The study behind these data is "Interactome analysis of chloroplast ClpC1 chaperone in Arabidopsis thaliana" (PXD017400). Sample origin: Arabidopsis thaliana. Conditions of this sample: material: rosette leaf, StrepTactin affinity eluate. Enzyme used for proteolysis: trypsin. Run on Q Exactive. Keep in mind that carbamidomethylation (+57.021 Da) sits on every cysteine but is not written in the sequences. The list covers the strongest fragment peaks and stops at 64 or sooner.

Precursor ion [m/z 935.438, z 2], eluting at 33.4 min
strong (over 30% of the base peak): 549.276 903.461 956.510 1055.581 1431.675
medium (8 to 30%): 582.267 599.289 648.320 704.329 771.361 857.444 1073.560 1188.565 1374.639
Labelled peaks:
549.28	y4
903.46	y8
1073.56	y10 +GL
1374.64	y13 +GED
1431.68	y14 +G
771.36	y15-H2O 2+
Ranked matches:
1. YFQGGEDGLAPSVWESK (90%)
Theoretical neutral mass: 1868.8581 Da
Matched intensity: 61%
Cleavages seen: 5 of 16
Neutral mass: 1868.861 Da
Stretches of unproven order: Y1-Q3, G5-D7, G8-L9, A10-V13, W14-K17